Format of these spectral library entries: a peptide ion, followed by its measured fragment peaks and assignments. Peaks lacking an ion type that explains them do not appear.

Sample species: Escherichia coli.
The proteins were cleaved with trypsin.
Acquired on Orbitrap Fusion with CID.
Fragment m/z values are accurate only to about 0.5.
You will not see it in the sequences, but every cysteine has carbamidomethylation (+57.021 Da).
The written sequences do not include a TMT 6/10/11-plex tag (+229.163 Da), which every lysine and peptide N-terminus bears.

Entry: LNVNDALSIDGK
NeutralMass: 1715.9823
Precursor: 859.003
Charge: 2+
mzs: [343.23, 433.23, 457.36, 548.27, 556.27, 661.41, 748.48, 785.37, 839.54, 849.93, 932.50, 933.40, 969.55, 1047.60, 1056.47, 1151.67, 1161.57, 1162.49, 1260.65, 1284.70, 1285.61, 1341.66, 1374.71]
intensities: [13, 78, 9, 9, 12, 8, 25, 77, 7, 33, 60, 13, 30, 9, 9, 7, 20, 15, 11, 100, 15, 7, 35]
ann: ["b1", "y2", "b2", "y3", "b3", "y4", "y5", "b5", "b6-NH3", "prec-H2O++", "y7", "y7 isotope", "b7", "y8", "b8", "b9-H2O", "y9", "y9 isotope", "y10", "b10", "b10 isotope", "b11", "y11"]
Confidence: 0.99